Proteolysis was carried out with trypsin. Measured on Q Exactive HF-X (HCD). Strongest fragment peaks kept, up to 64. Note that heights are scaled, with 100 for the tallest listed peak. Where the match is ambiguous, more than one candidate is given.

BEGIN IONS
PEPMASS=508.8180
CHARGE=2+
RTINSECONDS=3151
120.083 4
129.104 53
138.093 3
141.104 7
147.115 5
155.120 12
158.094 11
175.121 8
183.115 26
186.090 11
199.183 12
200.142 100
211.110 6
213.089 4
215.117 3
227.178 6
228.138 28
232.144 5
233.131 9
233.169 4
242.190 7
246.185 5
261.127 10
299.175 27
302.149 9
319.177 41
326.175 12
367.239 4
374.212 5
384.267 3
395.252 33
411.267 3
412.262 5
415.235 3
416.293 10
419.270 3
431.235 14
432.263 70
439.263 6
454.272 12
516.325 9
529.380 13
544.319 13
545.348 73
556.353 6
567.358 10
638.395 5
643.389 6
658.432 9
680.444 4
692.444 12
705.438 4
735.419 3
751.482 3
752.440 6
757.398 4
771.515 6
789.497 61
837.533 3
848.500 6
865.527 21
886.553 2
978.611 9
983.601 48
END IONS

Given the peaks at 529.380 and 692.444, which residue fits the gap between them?
The difference is 163.064, which corresponds to tyrosine (Y), residue mass 163.063.

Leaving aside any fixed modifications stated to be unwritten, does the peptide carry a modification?
None to report.

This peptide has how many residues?
Residues: 9.

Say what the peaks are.
y1 +K: 147.115
y2 +V: 246.185
y4 +GI: 416.293
y5 +I: 529.380
y6 +Y: 692.444
y7 +P: 789.497
y7^2: 395.252
b2 +NL: 228.138
y1-H2O: 129.104
b2-NH3: 211.110
a2: 200.142
int LPY: 374.212
int PYIG: 431.235
int PYIGI: 544.319
int PYIGIV: 643.389

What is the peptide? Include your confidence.
* NLPYIGIVK, almost certain
Another precursor seems to contribute: INALKPDLIIISGR (3+), giving y1 175.121, y2 232.144, b3 299.175, y3 319.177, b4 412.262, y4 432.263, y5 545.348, y6 658.432, b7 752.440, y7 771.515, b8 865.527, y8 886.553, b9 978.611, y9 983.601